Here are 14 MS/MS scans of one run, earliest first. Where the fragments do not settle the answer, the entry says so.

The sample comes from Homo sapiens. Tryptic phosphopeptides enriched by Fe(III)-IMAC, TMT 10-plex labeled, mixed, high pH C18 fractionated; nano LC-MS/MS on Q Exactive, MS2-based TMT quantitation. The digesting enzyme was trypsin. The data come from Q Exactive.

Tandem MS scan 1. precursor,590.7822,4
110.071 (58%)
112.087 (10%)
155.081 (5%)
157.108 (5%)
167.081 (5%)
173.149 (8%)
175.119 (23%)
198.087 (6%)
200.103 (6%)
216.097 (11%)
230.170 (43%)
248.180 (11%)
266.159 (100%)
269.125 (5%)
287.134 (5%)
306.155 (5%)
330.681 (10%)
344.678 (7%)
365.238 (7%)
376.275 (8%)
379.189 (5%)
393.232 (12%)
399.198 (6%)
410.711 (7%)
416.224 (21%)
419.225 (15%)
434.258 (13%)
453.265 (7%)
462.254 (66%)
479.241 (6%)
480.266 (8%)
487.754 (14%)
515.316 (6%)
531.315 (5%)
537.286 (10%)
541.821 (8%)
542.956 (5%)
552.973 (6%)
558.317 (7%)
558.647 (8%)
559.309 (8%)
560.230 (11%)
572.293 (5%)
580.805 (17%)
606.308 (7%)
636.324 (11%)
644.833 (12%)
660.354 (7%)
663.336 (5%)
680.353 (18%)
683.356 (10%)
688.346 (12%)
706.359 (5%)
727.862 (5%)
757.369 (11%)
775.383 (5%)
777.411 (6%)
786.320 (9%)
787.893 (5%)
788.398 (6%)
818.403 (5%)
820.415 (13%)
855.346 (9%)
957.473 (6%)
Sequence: (+229.16)-YS(+79.97)PESQAQSVHHQRPGSR
Reliability: 99%
Modified residues: a TMT 6/10/11-plex tag on the N-terminus and phosphorylation on S2; Mass error: -1.0 ppm; From protein: Nuclear receptor corepressor 1 (NCOR1, O75376); Position in protein: 2101-2118
Peak identities: immonium H (110.07), immonium R-NH3 (112.09), int(PG) (155.08), y1-H2O (157.11), y1 (175.12), int(SQ-H2O) (198.09), y4-NH3++ (200.10), int(SQ) (216.10), cleaved tag (230.17), int(SQA-H2O) (269.13), int(SQA) (287.13), a1 (365.24), b1 (393.23), y4-NH3 (399.20), y7-NH3++ (410.71), y4 (416.22), y7++ (419.23), b2-H3PO4 (462.25), y8-NH3++ (479.24), y8++ (487.75), y9++ (537.29), b3-H3PO4 (559.31), b2 (560.23), y10-NH3++ (572.29), y10++ (580.81), y11-NH3++ (636.32), y11++ (644.83), y12++ (680.35), y6-NH3 (683.36), b4-H3PO4 (688.35), b5-H3PO4 (775.38), b4 (786.32), y14++ (787.89), y14++ 13C (788.40), y7-NH3 (820.42), b5-H2O (855.35), y8-NH3 (957.47)

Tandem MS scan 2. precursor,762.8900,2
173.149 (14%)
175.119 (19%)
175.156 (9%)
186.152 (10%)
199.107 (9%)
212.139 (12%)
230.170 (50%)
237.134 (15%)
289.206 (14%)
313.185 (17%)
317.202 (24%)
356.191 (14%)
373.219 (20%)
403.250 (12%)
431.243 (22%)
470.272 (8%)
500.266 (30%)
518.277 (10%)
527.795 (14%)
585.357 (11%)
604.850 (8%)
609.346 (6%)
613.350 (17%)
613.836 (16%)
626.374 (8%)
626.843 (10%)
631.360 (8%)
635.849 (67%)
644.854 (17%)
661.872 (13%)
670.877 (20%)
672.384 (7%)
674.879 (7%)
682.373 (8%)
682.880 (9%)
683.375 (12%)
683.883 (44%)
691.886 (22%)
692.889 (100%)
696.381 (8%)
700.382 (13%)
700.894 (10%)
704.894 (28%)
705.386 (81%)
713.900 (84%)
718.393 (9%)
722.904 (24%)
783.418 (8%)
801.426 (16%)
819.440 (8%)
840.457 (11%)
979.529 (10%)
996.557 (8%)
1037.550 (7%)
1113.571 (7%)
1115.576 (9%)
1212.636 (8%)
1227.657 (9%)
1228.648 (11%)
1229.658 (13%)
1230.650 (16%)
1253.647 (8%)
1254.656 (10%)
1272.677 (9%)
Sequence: (+229.16)-SNSLST(+79.97)PRPTR
Reliability: 95%
Modified residues: a TMT 6/10/11-plex tag on the N-terminus and phosphorylation on T6; Mass error: -0.4 ppm; From protein: Centrosomal protein of 170 kDa protein B (CEP170B, Q9Y4F5); Position in protein: 1112-1122
Peak identities: y1 (175.12), cleaved tag (230.17), a1 (289.21), b1 (317.20), y3-NH3 (356.19), y3 (373.22), a2 (403.25), b2 (431.24), b3-H2O (500.27), b3 (518.28), b8-H3PO4++ (527.80), y5-NH3 (609.35), b4-H2O (613.35), y5 (626.37), b10-H3PO4++ (626.84), b4 (631.36), b5-H2O (700.38), precursor-H3PO4++ (713.90), b5 (718.39), b6-H3PO4 (801.43), y9-H3PO4 (996.56)

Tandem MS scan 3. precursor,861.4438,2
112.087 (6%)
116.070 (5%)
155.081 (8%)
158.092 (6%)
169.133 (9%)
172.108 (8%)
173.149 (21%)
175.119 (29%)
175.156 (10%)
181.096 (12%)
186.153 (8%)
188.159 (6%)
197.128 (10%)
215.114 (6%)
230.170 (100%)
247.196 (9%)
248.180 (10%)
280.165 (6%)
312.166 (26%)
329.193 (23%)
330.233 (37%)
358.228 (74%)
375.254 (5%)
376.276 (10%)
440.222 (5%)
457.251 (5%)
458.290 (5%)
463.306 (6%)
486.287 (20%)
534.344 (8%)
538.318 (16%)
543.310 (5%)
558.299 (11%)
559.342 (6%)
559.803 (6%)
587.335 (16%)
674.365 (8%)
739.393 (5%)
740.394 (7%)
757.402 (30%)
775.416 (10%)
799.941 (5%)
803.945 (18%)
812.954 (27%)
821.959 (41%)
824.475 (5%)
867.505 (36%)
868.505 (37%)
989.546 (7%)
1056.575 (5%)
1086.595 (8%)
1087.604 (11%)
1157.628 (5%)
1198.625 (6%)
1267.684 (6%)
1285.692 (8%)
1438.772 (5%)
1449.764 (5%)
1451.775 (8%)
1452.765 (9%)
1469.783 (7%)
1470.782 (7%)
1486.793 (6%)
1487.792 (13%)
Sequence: (+229.16)-QQTST(+79.97)PVLTQPGR
Reliability: 95%
Modified residues: a TMT 6/10/11-plex tag on the N-terminus and phosphorylation on T5; Mass error: +1.1 ppm; From protein: Rho GTPase-activating protein 21 (ARHGAP21, Q5T5U3); Position in protein: 230-242
Peak identities: immonium R-NH3 (112.09), y1-NH3 (158.09), y1 (175.12), y2-NH3 (215.11), cleaved tag (230.17), y3-NH3 (312.17), y3 (329.19), a1 (330.23), b1 (358.23), y4-NH3 (440.22), y4 (457.25), a2 (458.29), b2 (486.29), y5 (558.30), a3 (559.34), b3 (587.34), b4 (674.37), b5-H3PO4 (757.40), y8 (867.51), y8 13C (868.51)

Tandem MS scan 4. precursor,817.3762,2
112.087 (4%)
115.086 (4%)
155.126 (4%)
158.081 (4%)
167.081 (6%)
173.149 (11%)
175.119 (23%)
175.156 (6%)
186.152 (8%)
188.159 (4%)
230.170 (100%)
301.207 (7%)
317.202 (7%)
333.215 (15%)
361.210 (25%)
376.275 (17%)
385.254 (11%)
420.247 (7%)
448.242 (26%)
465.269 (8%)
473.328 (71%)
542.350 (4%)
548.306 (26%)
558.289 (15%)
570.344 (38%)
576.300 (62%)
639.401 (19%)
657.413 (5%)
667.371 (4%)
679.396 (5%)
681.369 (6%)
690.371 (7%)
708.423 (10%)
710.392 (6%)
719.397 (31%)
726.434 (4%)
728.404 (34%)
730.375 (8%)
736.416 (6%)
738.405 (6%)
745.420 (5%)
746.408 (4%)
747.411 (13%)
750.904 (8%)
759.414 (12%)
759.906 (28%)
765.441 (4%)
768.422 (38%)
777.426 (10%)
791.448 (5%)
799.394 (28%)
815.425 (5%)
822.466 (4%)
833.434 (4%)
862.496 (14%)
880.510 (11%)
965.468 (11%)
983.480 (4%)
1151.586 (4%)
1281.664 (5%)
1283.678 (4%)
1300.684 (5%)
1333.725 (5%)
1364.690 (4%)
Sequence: (+229.16)-MSQPGS(+79.97)PS(+79.97)PK(+229.16)
Reliability: 99%
Modified residues: a TMT 6/10/11-plex tag on the N-terminus, phosphorylation on S6, phosphorylation on S8 and a TMT 6/10/11-plex tag on K10; Mass error: -0.7 ppm; From protein: Chromodomain-helicase-DNA-binding protein 4 (CHD4, Q14839); Position in protein: 1530-1539
Peak identities: cleaved tag (230.17), a1 (333.22), b1 (361.21), y1 (376.28), a2 (420.25), b2 (448.24), y2 (473.33), y3-H3PO4 (542.35), a3 (548.31), b3-H2O (558.29), b3 (576.30), y4-H3PO4 (639.40), b5 (730.38), b6-H3PO4 (799.39)

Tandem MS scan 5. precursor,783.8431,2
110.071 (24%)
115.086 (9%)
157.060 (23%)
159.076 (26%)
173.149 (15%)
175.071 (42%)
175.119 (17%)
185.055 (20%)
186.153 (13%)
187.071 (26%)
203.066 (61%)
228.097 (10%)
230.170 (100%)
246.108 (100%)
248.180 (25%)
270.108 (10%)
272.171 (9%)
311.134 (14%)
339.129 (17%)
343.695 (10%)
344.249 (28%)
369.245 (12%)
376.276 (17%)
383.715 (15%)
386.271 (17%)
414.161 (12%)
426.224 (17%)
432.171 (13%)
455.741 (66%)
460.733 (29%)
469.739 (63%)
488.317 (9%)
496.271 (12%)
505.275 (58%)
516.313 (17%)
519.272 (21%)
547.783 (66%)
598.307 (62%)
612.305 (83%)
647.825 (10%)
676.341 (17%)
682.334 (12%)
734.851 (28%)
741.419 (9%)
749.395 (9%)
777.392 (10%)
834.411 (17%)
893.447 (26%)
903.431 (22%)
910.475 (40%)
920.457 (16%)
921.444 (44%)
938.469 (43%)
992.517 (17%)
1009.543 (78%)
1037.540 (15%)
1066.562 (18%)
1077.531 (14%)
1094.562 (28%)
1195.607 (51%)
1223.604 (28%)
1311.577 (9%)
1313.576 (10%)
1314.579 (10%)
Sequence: (+229.16)-RFC(+57.02)TGSVGEAS(+79.97)S
Reliability: 99%
Modified residues: a TMT 6/10/11-plex tag on the N-terminus, carbamidomethylation on C3 and phosphorylation on S11; Mass error: -2.0 ppm; From protein: Zinc finger protein 337 (ZNF337, Q9Y3M9); Position in protein: 740-751
Peak identities: int(TG) (159.08), y2-H3PO4 (175.07), int(GE) (187.07), cleaved tag (230.17), y3-H3PO4 (246.11), b1 (386.27), y5-H3PO4 (432.17), b6-H2O++ (460.73), b6++ (469.74), b2-NH3 (516.31), b7++ (519.27), b8++ (547.78), b9++ (612.31), b10++ (647.83), b3-NH3 (676.34), b11-H3PO4++ (682.33), precursor-H3PO4++ (734.85), b4-NH3 (777.39), b5-NH3 (834.41), a6 (910.48), b6-H2O (920.46), b6-NH3 (921.44), b6 (938.47), a7 (1009.54), b7 (1037.54), a8 (1066.56), b8-NH3 (1077.53), b8 (1094.56), a9 (1195.61), b9 (1223.60)

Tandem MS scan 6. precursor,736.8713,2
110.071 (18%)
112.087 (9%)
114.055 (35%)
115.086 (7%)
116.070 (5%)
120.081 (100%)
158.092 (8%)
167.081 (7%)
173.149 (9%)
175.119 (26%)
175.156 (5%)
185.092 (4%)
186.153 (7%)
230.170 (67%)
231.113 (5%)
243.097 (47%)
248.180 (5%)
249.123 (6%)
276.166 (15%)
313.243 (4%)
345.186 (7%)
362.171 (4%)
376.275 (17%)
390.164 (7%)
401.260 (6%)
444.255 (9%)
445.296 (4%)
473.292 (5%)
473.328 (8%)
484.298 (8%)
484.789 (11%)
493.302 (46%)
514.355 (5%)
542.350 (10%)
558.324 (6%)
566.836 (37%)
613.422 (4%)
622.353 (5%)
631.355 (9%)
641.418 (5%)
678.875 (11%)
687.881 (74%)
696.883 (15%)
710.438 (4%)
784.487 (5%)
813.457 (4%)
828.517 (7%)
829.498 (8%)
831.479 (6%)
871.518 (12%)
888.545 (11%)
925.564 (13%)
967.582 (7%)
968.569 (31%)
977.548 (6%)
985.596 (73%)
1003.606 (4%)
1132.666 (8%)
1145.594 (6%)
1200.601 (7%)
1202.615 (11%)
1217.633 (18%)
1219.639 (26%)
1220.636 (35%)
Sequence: (+42.01)-AEFPSK(+229.16)VS(+79.97)TR
Reliability: 95%
Modified residues: acetylation on the N-terminus, a TMT 6/10/11-plex tag on K6 and phosphorylation on S8; Mass error: +0.4 ppm; From protein: Plasmolipin (PLLP, Q9Y342); Position in protein: 2-11
Peak identities: immonium R-NH3 (112.09), b1 (114.06), immonium F (120.08), y1-NH3 (158.09), int(PS-H2O) (167.08), y1 (175.12), int(PS) (185.09), cleaved tag (230.17), b2 (243.10), y2 (276.17), y3-H3PO4 (345.19), a3 (362.17), b3 (390.16), y5-H3PO4++ (401.26), y4-H3PO4 (444.26), int(SK(+229.16)) (445.30), y7-H3PO4++ (493.30), int(PSK(+229.16)) (542.35), y8-H3PO4++ (566.84), y9-H3PO4++ (631.36), int(PSK(+229.16)V) (641.42), precursor-H3PO4++ (687.88), y6-H3PO4 (888.55), y7-H3PO4 (985.60), y8-H3PO4 (1132.67)

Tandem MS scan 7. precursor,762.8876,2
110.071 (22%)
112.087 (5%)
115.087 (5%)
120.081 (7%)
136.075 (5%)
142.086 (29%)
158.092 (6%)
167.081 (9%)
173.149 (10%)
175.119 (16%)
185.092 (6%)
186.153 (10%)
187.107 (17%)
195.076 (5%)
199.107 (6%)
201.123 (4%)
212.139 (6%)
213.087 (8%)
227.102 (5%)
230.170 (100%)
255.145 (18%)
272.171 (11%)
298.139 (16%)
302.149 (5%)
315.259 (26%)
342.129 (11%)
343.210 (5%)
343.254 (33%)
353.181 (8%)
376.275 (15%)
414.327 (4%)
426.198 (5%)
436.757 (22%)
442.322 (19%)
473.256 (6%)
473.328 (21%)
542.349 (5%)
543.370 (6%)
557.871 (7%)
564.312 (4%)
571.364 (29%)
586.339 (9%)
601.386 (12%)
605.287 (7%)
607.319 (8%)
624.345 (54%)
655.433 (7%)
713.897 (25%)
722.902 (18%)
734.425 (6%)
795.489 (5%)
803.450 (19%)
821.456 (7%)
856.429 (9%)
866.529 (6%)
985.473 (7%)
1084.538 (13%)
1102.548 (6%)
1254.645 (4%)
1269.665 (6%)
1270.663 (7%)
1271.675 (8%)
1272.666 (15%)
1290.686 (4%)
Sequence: (+229.16)-IVEYS(+79.97)PPSAPR
Reliability: 99%
Modified residues: a TMT 6/10/11-plex tag on the N-terminus and phosphorylation on S5; Mass error: +1.2 ppm; From protein: Bromodomain-containing protein 1 (BRD1, O95696); Position in protein: 124-134
Peak identities: immonium R-NH3 (112.09), immonium Y (136.08), y1-NH3 (158.09), y1 (175.12), cleaved tag (230.17), y2-NH3 (255.15), y2 (272.17), a1 (315.26), y3 (343.21), b1 (343.25), int(PPSA) (353.18), a2 (414.33), b2 (442.32), a3 (543.37), b3 (571.36), y6-NH3 (607.32), y6 (624.35), precursor-H3PO4++ (713.90), b4 (734.43), b5-H3PO4 (803.45), y8-H3PO4 (856.43), y9-H3PO4 (985.47), y10-H3PO4 (1084.54)

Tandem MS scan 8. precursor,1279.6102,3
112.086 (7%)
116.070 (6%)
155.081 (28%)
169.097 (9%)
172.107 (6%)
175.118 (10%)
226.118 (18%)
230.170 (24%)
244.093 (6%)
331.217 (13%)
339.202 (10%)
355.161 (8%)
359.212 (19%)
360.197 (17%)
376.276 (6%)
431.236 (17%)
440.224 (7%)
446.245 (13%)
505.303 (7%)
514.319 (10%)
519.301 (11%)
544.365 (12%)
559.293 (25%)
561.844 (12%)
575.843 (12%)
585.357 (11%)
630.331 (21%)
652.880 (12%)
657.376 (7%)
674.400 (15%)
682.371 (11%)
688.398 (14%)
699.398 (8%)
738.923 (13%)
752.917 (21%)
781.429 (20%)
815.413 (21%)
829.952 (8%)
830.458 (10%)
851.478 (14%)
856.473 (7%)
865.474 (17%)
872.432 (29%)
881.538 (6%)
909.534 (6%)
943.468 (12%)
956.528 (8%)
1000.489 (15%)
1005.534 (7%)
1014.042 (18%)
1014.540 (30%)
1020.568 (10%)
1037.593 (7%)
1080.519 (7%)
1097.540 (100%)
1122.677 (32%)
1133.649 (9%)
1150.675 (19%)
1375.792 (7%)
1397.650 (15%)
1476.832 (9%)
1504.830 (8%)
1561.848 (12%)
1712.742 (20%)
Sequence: (+229.16)-ESPRPLQLPGAEGPAIS(+79.97)DGEEGGGEPGAGGGAAGAAGAGR
Reliability: 99%
Modified residues: a TMT 6/10/11-plex tag on the N-terminus and phosphorylation on S17; Mass error: +3.2 ppm; From protein: La-related protein 1 (LARP1, Q6PKG0); Position in protein: 74-113
Peak identities: immonium R-NH3 (112.09), int(PG) (155.08), int(PA) (169.10), y1 (175.12), int(PGA) (226.12), cleaved tag (230.17), int(EGG) (244.09), a1 (331.22), int(PLQ) (339.20), int(PGAE) (355.16), b1 (359.21), y4 (360.20), y5 (431.24), b2 (446.25), b7++ (519.30), y7 (559.29), b8++ (575.84), y8 (630.33), b10++ (652.88), b4-NH3 (682.37), b11++ (688.40), b4 (699.40), b12++ (752.92), b13++ (781.43), y11 (815.41), b14++ (829.95), b14++ 13C (830.46), b15-H2O++ (856.47), b15++ (865.47), y12 (872.43), a6 (881.54), b6 (909.53), y13 (943.47), b17-H3PO4++ (956.53), y14 (1000.49), b18-H3PO4++ (1014.04), b18-H3PO4++ 13C (1014.54), b7-NH3 (1020.57), b7 (1037.59), y15-NH3 (1080.52), y15 (1097.54), a8 (1122.68), b8-NH3 (1133.65), b8 (1150.68), b11 (1375.79), y19 (1397.65), a12 (1476.83), b12 (1504.83), b13 (1561.85), y22 (1712.74)

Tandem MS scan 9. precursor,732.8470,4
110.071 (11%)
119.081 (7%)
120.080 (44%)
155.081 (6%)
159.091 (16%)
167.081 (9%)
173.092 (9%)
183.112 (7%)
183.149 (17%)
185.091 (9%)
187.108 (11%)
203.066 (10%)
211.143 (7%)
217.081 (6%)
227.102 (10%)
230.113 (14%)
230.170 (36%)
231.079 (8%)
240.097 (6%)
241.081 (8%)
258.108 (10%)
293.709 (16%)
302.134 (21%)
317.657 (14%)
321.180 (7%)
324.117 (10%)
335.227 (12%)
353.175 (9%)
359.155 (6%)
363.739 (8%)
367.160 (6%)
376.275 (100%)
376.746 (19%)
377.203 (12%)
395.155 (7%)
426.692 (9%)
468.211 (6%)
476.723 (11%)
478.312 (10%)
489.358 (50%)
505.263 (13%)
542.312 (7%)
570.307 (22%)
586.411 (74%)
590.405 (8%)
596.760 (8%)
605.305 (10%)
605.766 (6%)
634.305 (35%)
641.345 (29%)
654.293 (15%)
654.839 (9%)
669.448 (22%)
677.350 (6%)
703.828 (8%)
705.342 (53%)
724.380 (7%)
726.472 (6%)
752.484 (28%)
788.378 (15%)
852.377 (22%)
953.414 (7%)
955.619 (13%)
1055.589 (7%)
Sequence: (+229.16)-M(+15.99)QEAM(+15.99)TQEVSDVFSDTTT(+79.97)PIK(+229.16)
Reliability: 95%
Modified residues: a TMT 6/10/11-plex tag on the N-terminus, oxidation on M1, oxidation on M5, phosphorylation on T18 and a TMT 6/10/11-plex tag on K21; Mass error: +0.1 ppm; From protein: Vinculin (VCL, P18206); Position in protein: 587-607
Peak identities: immonium F (120.08), int(PI-CO) (183.15), int(VS) (187.11), int(SD) (203.07), int(PI) (211.14), int(DT) (217.08), int(TQ) (230.11), cleaved tag (230.17), int(QE-H2O) (240.10), int(QE) (258.11), y3++ (293.71), int(VSD) (302.13), y4-H3PO4++ (335.23), int(TQE) (359.16), y1 (376.28), b1 (377.20), y2 (489.36), b2 (505.26), b3-CH4SO (570.31), y3 (586.41), b3 (634.31), b4-CH4SO (641.35), y4-H3PO4 (669.45), a4 (677.35), b4 (705.34), b5-CH4SO (788.38), b5 (852.38)

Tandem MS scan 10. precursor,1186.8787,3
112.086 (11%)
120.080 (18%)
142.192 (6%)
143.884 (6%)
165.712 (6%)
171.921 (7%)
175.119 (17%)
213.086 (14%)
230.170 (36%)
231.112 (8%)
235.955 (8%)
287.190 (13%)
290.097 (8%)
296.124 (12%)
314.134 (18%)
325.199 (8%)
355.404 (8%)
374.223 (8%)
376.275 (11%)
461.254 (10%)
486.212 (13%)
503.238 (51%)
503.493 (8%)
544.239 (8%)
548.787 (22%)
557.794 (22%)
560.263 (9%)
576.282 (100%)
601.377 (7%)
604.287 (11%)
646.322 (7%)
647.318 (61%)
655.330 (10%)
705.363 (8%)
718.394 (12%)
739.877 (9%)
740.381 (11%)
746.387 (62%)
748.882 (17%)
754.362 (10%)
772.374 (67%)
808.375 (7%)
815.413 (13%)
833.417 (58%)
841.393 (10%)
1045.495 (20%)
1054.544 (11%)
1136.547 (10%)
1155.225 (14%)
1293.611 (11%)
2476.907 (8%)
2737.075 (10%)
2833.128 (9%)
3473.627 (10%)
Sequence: (+229.16)-GSSDAVSPDTFTAEVSSDAVPDVRS(+79.97)PATPAC(+57.02)R
Reliability: 90%
Modified residues: a TMT 6/10/11-plex tag on the N-terminus, phosphorylation on S25 and carbamidomethylation on C31; Mass error: -1.2 ppm; From protein: Cell division cycle-associated protein 2 (CDCA2, Q69YH5); Position in protein: 285-316
Peak identities: immonium R-NH3 (112.09), immonium F (120.08), y1 (175.12), int(PD) (213.09), cleaved tag (230.17), b1 (287.19), int(SSD) (290.10), int(PDT-H2O) (296.12), int(PDT) (314.13), b2 (374.22), b3 (461.25), y4-NH3 (486.21), y4 (503.24), y10-H3PO4++ (548.79), b4 (576.28), y5 (604.29), b5 (647.32), a6 (718.39), y14-H3PO4++ (739.88), y14-H3PO4++ 13C (740.38), b6 (746.39), y7-H2O (754.36), y7 (772.37), b7-H2O (815.41), b7 (833.42), y8-H3PO4 (841.39), b9 (1045.50), b11 (1293.61)

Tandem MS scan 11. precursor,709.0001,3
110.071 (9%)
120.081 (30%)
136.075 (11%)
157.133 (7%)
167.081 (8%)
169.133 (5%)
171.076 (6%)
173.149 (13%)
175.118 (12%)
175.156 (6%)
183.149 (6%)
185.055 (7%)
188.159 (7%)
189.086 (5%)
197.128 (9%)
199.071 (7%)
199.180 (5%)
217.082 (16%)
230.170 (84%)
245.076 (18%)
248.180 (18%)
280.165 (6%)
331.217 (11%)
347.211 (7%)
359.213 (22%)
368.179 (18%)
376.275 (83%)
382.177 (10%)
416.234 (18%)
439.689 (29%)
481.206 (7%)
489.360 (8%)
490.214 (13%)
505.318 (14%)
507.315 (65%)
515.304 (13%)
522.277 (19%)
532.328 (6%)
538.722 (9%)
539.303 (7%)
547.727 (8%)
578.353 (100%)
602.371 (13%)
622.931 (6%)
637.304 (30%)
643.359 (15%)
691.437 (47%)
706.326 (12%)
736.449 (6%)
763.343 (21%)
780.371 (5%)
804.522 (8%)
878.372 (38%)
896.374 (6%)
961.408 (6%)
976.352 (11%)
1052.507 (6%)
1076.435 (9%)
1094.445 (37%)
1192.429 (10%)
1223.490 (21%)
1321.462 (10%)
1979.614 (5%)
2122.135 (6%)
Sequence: (+229.16)-EYDS(+79.97)GDTDEIIAMK(+229.16)
Reliability: 99%
Modified residues: a TMT 6/10/11-plex tag on the N-terminus, phosphorylation on S4 and a TMT 6/10/11-plex tag on K14; Mass error: +2.1 ppm; From protein: Nucleolar protein 8 (NOL8, Q76FK4); Position in protein: 375-388
Peak identities: immonium Y (136.08), int(DT-CO) (189.09), int(DT-H2O) (199.07), int(DT) (217.08), cleaved tag (230.17), int(DE) (245.08), a1 (331.22), b1 (359.21), y1 (376.28), y2 (507.32), b2 (522.28), y3 (578.35), b3 (637.30), y4 (691.44), b4-H3PO4 (706.33), b5-H3PO4 (763.34), y5 (804.52), b6-H3PO4 (878.37), b6 (976.35), b8-H3PO4 (1094.45), b8 (1192.43), b9-H3PO4 (1223.49), b9 (1321.46)

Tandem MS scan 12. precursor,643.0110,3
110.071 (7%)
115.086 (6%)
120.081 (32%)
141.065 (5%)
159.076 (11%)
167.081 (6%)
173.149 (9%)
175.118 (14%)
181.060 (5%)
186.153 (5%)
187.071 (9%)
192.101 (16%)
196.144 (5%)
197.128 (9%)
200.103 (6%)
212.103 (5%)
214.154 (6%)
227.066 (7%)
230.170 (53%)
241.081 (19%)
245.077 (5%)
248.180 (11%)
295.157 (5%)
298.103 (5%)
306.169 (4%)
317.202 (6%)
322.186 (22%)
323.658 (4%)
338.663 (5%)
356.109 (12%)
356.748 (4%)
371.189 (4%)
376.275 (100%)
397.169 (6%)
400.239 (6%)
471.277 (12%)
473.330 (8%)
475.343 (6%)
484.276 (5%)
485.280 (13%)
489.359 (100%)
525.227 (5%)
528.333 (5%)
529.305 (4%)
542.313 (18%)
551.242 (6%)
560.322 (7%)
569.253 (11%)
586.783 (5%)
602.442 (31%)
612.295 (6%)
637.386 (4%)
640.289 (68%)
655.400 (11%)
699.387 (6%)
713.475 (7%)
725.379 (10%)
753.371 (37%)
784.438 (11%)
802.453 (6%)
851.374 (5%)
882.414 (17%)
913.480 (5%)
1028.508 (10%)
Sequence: (+229.16)-ST(+79.97)AALEEDAQILK(+229.16)
Reliability: 75%
Lower-ranked matches: (+229.16)-S(+79.97)TAALEEDAQILK(+229.16) (confidence 25%)
Same sequence; the site is what is uncertain.
Peak identities (top candidate): int(DA-CO) (159.08), int(DA) (187.07), int(AQ) (200.10), int(ED-H2O) (227.07), cleaved tag (230.17), int(ED) (245.08), b1 (317.20), y1 (376.28), b2-H3PO4 (400.24), b3-H3PO4 (471.28), y2 (489.36), b4-H3PO4 (542.31), b3-H2O (551.24), b3 (569.25), y3 (602.44), a4 (612.30), b4 (640.29), b5-H3PO4 (655.40), y4-NH3 (713.48), a5 (725.38), b5 (753.37), b6-H3PO4 (784.44), b6 (882.41), b7-H3PO4 (913.48), b8-H3PO4 (1028.51)

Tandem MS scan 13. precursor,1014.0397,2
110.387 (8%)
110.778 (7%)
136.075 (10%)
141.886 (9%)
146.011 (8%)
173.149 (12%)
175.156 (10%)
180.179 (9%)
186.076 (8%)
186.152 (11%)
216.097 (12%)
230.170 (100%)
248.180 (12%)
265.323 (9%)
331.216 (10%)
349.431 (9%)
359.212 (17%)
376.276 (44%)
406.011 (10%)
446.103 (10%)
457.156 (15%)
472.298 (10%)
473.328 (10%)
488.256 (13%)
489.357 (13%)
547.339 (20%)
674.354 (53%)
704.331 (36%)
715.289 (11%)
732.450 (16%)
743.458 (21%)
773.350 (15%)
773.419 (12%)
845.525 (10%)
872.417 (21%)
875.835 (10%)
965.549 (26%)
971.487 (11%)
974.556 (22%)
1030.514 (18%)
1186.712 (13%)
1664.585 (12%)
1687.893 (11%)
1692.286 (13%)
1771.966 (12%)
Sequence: (+229.16)-EETDS(+79.97)VVLIENLK(+229.16)
Reliability: 98%
Modified residues: a TMT 6/10/11-plex tag on the N-terminus, phosphorylation on S5 and a TMT 6/10/11-plex tag on K13; Mass error: +0.4 ppm; From protein: Interleukin-13 receptor subunit alpha-1 (IL13RA1, P78552); Position in protein: 411-423
Peak identities: cleaved tag (230.17), a1 (331.22), b1 (359.21), y1 (376.28), b2 (488.26), y2 (489.36), b4 (704.33), y4 (732.45), b5-H3PO4 (773.35), y5 (845.53), b6-H3PO4 (872.42), b7-H3PO4 (971.49)

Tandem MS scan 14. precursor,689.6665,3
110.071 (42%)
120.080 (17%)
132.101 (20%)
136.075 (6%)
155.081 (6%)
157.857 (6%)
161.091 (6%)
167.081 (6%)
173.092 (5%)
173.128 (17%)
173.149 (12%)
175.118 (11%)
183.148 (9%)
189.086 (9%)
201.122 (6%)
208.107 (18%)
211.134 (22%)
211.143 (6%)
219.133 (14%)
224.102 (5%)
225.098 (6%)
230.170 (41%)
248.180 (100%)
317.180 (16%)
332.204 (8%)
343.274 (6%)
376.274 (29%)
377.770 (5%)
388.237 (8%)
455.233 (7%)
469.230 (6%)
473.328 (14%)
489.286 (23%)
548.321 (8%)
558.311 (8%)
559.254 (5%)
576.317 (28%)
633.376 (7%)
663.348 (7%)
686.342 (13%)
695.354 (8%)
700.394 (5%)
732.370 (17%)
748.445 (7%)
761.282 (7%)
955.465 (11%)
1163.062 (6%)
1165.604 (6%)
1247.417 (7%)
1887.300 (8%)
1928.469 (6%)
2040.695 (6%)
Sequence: (+229.16)-SATSSS(+79.97)PGSPLHSLETSL
Reliability: 50%
Lower-ranked matches: (+229.16)-SATSSSPGS(+79.97)PLHSLETSL (confidence 25%); (+229.16)-SATSSSPGSPLHS(+79.97)LETSL (confidence 5%); something unlisted (confidence 20%)
Same sequence; the site is what is uncertain.
Peak identities (top candidate): immonium H (110.07), y1 (132.10), y2-H2O (201.12), y2 (219.13), cleaved tag (230.17), b2 (388.24), b3 (489.29), a4 (548.32), b4-H2O (558.31), b4 (576.32), b5 (663.35), b6-H3PO4 (732.37)